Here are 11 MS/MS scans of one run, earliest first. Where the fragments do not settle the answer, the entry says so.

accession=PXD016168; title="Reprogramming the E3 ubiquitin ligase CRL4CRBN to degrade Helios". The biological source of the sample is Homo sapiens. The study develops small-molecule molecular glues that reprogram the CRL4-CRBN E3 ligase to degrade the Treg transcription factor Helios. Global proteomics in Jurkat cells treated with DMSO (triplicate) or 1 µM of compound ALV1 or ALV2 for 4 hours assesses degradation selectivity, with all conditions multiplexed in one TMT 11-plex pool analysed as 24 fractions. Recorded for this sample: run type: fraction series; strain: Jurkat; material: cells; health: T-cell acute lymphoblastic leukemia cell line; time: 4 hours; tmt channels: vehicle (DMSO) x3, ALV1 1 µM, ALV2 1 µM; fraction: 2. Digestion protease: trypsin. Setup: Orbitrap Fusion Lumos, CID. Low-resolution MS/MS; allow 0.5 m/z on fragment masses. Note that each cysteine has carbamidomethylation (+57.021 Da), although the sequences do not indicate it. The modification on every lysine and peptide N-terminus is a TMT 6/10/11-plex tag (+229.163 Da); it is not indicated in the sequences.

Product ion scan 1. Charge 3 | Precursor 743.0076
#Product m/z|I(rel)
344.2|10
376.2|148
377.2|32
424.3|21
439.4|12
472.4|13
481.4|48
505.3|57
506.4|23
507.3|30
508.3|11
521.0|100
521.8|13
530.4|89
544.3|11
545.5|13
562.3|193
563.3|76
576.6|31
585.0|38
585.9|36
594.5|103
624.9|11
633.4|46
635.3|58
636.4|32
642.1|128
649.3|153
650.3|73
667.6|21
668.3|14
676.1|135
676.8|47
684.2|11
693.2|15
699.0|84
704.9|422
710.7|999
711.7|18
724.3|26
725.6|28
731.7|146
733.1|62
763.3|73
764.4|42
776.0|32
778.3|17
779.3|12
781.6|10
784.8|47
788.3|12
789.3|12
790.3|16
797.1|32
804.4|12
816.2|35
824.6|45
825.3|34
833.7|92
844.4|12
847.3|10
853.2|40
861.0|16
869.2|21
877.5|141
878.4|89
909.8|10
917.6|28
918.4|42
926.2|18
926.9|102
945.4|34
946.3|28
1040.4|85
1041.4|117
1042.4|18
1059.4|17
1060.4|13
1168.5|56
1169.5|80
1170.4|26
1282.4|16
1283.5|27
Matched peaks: nothing assigned
Rank 1: no peptide assigned
Neutral mass: 2226.001 Da

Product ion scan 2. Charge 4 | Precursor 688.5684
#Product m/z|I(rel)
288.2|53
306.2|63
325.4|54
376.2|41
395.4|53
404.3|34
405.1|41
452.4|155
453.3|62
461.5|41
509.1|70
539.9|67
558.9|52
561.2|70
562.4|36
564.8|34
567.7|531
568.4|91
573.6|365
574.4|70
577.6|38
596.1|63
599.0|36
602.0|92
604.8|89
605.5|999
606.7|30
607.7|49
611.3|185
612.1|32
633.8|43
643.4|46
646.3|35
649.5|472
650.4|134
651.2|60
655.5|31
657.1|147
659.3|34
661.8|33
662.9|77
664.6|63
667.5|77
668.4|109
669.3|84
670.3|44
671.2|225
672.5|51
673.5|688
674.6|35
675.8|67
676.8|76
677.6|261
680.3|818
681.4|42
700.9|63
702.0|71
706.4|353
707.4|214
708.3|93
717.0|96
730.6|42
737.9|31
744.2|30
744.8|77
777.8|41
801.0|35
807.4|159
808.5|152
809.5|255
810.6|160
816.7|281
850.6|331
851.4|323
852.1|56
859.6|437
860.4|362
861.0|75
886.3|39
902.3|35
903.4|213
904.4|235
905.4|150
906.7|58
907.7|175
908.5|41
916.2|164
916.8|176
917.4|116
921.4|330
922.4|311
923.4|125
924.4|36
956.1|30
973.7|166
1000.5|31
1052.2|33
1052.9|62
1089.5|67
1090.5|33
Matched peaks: nothing assigned
Rank 1: no peptide assigned
Neutral mass: 2750.244 Da

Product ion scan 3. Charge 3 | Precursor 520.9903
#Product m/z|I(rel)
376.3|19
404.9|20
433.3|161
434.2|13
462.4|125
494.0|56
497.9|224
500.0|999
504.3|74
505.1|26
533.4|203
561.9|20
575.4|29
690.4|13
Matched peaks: nothing assigned
Rank 1: no peptide assigned
Neutral mass: 1559.949 Da

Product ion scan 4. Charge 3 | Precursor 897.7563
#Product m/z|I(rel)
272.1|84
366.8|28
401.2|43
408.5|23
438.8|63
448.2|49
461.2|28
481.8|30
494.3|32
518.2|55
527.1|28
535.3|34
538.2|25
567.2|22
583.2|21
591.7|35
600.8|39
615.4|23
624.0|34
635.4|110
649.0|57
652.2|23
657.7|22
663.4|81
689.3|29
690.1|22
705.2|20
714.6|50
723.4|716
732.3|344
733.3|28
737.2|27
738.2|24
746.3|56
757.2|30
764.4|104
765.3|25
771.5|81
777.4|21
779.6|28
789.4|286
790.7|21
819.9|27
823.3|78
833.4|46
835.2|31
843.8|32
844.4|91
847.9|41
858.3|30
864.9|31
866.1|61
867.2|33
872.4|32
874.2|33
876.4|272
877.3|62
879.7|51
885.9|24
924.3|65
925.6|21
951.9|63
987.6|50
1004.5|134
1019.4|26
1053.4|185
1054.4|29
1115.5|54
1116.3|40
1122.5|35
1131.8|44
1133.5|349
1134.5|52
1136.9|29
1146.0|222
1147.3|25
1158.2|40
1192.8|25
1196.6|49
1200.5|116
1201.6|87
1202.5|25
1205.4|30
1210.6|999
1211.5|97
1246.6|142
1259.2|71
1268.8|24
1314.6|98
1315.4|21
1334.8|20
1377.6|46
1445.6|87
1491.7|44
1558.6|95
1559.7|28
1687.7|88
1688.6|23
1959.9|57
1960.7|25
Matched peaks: nothing assigned
Rank 1: unassigned
Neutral mass: 2690.247 Da

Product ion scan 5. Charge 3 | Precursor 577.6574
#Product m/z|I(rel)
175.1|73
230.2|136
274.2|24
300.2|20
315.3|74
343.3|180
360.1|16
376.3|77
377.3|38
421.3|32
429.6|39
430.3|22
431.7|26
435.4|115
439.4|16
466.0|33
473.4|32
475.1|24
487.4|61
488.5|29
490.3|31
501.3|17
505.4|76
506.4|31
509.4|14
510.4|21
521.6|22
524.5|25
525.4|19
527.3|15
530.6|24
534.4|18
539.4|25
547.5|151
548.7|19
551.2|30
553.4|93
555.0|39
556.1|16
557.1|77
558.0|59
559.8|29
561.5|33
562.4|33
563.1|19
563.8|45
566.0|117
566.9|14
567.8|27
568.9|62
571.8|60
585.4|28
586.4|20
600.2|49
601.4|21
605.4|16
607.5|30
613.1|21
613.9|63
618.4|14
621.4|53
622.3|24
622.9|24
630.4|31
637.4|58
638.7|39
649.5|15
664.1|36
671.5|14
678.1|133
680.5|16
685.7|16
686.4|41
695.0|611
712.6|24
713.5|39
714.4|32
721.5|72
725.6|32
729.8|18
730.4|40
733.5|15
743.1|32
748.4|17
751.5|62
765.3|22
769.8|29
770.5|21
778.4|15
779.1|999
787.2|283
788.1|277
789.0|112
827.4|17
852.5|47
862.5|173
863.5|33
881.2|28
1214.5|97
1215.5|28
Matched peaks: y(1) at 175.1 | y(4) at 490.3 | y(5) at 637.4 | y(6) at 765.3 | y(7) at 862.5 | y(11)^2 at 695.0 | b(1) at 343.3 | b(3) at 553.4 | b(4) at 713.5 | b(5)^2 at 435.4 | b(8)^2 at 621.4 | b(9)^2 at 678.1 | b(10)^2 at 721.5 | b(11)^2 at 779.1 | b(5)-NH3 at 852.5 | a(1) at 315.3 | y(7) 13C at 863.5
Rank 1: LPLCRPQFLSDR (confident)
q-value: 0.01
Neutral mass: 1729.950 Da

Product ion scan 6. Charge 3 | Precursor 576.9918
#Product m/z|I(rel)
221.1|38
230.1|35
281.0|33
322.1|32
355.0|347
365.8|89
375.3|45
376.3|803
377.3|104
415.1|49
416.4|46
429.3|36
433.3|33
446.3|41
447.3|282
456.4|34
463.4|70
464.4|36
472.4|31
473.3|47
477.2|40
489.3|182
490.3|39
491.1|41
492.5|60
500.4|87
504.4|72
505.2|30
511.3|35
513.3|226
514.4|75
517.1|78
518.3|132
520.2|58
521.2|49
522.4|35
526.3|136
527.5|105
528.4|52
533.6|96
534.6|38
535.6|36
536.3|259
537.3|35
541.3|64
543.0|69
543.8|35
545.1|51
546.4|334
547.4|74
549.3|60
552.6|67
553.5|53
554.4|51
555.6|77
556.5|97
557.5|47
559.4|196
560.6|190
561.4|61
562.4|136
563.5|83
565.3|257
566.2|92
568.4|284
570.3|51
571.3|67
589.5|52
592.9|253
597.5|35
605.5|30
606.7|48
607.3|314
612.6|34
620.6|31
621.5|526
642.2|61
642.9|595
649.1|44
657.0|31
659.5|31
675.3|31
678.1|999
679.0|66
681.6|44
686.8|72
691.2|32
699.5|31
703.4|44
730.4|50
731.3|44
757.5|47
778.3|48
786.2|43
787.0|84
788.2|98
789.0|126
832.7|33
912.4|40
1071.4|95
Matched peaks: nothing assigned
Rank 1: no peptide assigned
Neutral mass: 1727.954 Da

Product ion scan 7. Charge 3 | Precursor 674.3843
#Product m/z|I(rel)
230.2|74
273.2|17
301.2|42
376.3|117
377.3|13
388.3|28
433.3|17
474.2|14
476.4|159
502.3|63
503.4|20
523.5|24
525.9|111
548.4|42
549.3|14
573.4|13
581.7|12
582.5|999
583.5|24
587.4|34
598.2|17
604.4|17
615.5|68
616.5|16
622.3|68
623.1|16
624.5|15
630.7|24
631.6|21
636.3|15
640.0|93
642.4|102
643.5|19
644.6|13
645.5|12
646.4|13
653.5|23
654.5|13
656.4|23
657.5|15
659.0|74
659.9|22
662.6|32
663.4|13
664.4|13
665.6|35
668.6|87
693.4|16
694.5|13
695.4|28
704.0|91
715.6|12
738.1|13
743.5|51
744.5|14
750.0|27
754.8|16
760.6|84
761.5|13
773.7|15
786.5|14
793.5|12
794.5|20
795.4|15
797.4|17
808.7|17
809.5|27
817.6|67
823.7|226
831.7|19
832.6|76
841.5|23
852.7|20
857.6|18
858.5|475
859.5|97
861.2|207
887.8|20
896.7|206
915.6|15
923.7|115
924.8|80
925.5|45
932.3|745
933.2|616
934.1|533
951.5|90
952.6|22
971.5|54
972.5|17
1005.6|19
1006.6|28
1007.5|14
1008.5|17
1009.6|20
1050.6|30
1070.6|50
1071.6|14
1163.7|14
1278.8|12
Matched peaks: nothing assigned
Rank 1: not identified
Neutral mass: 2020.131 Da

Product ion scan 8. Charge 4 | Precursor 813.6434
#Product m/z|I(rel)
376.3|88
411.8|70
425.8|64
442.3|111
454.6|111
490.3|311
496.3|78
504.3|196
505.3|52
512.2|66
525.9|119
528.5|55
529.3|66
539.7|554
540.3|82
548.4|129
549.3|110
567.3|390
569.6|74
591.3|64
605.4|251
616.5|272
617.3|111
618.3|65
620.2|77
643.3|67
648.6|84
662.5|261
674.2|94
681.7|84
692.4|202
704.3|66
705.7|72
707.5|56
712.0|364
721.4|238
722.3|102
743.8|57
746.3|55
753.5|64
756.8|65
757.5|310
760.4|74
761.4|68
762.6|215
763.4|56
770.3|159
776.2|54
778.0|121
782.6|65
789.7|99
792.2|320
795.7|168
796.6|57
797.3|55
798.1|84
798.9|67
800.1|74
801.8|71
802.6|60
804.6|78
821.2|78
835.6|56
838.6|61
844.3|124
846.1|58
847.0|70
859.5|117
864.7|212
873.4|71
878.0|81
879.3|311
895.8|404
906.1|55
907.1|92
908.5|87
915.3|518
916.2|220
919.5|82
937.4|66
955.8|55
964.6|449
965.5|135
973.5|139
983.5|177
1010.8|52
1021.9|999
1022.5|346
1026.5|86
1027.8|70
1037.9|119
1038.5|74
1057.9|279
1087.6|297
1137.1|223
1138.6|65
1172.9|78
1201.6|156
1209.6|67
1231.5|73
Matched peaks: nothing assigned
Rank 1: unassigned
Neutral mass: 3250.544 Da

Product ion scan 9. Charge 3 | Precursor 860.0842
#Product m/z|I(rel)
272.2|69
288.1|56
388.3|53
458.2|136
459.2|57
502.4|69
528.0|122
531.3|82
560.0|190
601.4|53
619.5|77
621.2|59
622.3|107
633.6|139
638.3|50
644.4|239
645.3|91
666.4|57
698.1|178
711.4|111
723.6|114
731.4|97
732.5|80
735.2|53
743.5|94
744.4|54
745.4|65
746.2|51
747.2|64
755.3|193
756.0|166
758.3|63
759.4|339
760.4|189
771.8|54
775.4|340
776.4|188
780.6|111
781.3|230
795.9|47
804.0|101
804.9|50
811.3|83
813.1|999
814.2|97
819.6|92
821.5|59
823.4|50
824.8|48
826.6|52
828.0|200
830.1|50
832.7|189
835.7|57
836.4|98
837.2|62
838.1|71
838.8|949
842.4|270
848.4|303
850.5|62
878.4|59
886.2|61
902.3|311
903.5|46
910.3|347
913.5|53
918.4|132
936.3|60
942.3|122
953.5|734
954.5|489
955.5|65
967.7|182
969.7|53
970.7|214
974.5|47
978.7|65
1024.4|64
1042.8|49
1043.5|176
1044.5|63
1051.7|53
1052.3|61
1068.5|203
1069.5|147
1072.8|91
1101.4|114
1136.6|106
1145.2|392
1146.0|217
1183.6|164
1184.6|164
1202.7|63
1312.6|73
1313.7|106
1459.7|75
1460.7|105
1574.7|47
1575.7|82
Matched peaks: nothing assigned
Rank 1: no confident match
Neutral mass: 2577.231 Da

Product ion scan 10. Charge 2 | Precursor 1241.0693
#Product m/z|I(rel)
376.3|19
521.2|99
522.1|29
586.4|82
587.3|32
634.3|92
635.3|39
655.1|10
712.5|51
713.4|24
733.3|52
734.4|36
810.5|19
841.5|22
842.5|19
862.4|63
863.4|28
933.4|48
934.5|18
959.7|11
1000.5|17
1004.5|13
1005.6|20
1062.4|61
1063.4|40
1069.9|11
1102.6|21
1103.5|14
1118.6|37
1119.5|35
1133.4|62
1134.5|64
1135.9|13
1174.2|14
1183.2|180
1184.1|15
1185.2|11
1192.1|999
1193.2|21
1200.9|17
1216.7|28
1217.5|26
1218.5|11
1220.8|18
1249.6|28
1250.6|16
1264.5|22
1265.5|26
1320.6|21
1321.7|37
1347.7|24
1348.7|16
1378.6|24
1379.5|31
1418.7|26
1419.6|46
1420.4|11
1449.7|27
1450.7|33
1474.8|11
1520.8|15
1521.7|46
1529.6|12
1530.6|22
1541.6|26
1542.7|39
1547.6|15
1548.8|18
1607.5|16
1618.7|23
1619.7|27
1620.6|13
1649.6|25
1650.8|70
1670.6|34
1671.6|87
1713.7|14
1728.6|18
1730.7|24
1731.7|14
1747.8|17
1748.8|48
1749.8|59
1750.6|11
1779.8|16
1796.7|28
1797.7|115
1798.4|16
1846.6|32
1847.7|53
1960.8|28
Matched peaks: nothing assigned
Rank 1: unknown
Neutral mass: 2480.124 Da

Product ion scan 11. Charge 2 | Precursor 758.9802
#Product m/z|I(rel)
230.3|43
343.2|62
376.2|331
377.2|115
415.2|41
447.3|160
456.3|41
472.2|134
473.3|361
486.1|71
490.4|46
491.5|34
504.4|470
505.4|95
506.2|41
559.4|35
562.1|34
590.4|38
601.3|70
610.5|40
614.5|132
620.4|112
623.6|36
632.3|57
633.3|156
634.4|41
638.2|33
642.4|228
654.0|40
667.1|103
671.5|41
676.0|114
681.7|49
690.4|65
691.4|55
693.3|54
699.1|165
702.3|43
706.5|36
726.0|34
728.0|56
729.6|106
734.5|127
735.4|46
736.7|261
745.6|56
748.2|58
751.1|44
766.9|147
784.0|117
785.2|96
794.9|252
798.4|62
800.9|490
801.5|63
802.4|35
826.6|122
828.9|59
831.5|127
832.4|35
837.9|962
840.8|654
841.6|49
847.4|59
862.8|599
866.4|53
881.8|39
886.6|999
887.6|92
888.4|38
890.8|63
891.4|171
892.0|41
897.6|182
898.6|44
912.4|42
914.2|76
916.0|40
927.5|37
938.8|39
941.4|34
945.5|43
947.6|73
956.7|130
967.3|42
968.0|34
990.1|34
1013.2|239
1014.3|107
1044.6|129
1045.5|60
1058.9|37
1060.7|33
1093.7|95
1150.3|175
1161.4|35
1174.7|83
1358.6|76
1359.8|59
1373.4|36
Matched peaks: y(1) at 376.2 | y(2) at 473.3 | y(3) at 620.4 | y(4) at 691.4 | y(9) at 1174.7 | b(1) at 343.2 | b(2) at 472.2 | b(4) at 642.4 | b(6) at 826.6 | b(7) at 897.6 | b(8) at 1044.6 | y(2)-NH3 at 456.3 | y(1) 13C at 377.2 | b(7) 13C at 898.6 | b(8) 13C at 1045.5
Rank 1: IEGLLAAFPK (leaning)
Neutral mass: 1515.946 Da